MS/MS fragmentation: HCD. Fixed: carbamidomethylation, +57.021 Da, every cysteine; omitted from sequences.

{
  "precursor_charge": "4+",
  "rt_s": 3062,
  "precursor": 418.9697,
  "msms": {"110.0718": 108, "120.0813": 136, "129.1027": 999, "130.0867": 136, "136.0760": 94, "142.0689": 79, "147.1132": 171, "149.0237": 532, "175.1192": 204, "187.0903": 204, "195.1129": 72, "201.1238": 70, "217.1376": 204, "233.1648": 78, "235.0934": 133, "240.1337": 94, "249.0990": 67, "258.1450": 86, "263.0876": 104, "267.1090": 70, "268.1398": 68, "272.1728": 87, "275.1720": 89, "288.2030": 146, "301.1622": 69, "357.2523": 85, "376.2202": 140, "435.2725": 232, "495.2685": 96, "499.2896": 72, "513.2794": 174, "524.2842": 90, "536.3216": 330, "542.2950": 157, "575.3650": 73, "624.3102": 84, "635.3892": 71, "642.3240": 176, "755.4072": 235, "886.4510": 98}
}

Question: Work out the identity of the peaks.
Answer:
147.1132: y1
275.1720: y2
376.2202: y3
513.2794: y4
642.3240: y5
755.4072: y6
886.4510: y7
129.1027: y1-H2O
130.0867: y1-NH3
258.1450: y2-NH3
495.2685: y4-H2O
624.3102: y5-H2O
110.0718: immonium H

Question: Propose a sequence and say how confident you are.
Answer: LREQIM[Oxidation]MLEHTQK
How sure: 0.90
Other possibilities: LREQIMM[Oxidation]LEHTQK (0.05)